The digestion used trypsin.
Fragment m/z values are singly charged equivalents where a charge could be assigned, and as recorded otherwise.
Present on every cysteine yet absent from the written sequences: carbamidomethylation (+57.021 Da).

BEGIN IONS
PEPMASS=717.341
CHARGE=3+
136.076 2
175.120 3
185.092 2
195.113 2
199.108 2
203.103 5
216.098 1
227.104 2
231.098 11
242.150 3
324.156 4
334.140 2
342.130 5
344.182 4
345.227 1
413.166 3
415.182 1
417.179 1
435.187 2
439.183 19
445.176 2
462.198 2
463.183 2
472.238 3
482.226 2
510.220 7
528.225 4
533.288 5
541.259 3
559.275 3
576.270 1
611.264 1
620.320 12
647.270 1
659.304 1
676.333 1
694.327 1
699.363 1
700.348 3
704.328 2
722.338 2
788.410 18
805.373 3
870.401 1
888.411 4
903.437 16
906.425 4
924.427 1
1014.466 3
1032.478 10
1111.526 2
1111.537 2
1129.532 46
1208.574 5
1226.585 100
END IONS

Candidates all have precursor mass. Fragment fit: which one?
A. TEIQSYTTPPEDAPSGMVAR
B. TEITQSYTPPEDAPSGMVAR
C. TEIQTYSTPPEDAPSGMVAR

Final answer: A, TEIQSYTTPPEDAPSGMVAR. Matched ions (b and y): 15 for A, 12 for B and 13 for C.

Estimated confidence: confident
Ion assignments: 1226.585 y12; 1129.532 y11; 439.183 int PPED; 788.410 y8; 903.437 y9; 620.320 y6; 231.098 b2; 1032.478 y10; 510.220 int PPEDA; 342.130 int PED; 533.288 y5; 1208.574 y12-H2O; 203.103 a2; 324.156 int PPE; 906.425 b8-H2O; 344.182 b3; 541.259 b5-H2O; 472.238 b4; 242.150 int IQ; 559.275 b5; 805.373 b7-H2O; 413.166 int PEDA; 700.348 y7-NH3; 1014.466 y10-H2O; 175.120 y1; 185.092 int PS; 704.328 b6-H2O; 1111.526 y11-H2O; 227.104 int PE; 722.338 b6; 136.076 imm. Y; 195.113 int PP; 199.108 int TP; 699.363 y7-H2O; 216.098 int QS; 924.427 b8; 345.227 y3